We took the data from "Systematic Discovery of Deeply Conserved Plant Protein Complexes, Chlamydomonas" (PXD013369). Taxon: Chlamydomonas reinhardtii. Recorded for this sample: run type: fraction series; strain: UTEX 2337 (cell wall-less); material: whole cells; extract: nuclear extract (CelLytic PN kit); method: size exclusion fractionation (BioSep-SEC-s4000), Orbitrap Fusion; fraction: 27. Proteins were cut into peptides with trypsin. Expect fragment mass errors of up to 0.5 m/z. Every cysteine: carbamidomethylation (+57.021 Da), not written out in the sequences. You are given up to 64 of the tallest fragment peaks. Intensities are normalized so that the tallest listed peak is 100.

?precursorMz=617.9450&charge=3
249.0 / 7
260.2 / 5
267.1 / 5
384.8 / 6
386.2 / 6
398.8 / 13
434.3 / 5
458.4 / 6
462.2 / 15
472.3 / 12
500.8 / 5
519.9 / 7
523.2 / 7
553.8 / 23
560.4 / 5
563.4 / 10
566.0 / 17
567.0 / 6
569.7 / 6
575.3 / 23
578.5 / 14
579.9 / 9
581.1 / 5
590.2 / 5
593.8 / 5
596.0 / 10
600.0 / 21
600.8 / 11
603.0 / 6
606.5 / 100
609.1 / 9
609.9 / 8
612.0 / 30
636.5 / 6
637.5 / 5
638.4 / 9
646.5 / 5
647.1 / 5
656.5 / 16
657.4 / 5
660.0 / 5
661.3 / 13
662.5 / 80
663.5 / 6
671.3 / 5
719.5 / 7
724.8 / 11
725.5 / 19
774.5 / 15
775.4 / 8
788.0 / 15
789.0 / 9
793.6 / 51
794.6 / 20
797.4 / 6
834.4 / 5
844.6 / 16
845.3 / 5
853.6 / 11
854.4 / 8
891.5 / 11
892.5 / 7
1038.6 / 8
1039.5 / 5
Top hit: EHHHICFGCNYHLK (99%)
Modified residues: only the fixed ones | Chemical formula: C81H114N26O21S2 | Calculated mass: 1850.8093 Da | Mass error: +2.1 ppm | Protein match: CoA carboxyltransferase N-terminal domain-containing protein (CHLRE_12g484000v5, A0A2K3D1L8) | Species: Chlamydomonas reinhardtii | Precursor neutral mass: 1850.813 Da
Peak identities:
  260.2 y2+
  560.4 y4+
  834.4 y6+
  891.5 y7+
  1038.6 y8+
  519.9 y8++
  600.0 y9++
  656.5 y10++
  724.8 y11++
  793.6 y12++
  575.3 y13+++
  267.1 b2+
  853.6 b13++
  249.0 b2-H2O+
  386.2 b3-H2O+
  523.2 b4-H2O+
  472.3 b7-H2O++
  788.0 b12-H2O++
  844.6 b13-H2O++
  612.0 parent-H2O+++
  892.5 y7+ isotope
  1039.5 y8+ isotope